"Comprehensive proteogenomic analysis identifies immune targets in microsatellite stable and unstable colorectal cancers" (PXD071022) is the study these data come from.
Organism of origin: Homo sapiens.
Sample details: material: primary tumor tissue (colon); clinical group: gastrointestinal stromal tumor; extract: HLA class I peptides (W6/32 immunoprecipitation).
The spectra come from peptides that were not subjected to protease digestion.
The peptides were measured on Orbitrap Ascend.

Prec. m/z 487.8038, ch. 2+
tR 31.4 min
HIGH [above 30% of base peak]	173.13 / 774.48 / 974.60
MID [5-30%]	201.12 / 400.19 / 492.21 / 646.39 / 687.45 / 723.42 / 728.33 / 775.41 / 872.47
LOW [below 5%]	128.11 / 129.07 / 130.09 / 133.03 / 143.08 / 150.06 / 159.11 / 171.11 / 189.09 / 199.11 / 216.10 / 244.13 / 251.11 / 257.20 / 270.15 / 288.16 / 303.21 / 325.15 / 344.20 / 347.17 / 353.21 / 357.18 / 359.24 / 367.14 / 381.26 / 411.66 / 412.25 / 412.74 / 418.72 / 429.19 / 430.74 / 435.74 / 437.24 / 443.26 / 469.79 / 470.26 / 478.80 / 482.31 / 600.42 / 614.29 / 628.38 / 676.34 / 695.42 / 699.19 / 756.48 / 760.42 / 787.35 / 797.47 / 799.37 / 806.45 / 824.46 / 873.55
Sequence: TVSSLAIRK
ID confidence: 60%
Lower-ranked matches: TVSSKILRA (40%)
More than one peptide fits the precursor and some of the fragments.
Observed mass: 973.593 Da
What each peak is (best match):
y2: 303.21
y5: 600.42
y6: 687.45
y7: 774.48
y8: 873.55
b2: 201.12
b3: 288.16
y1-NH3: 130.09
y7-H2O: 756.48
b3-H2O: 270.15
b4-H2O: 357.18
b5-H2O: 470.26
a2: 173.13
prec-H2O++: 478.80
prec: 974.60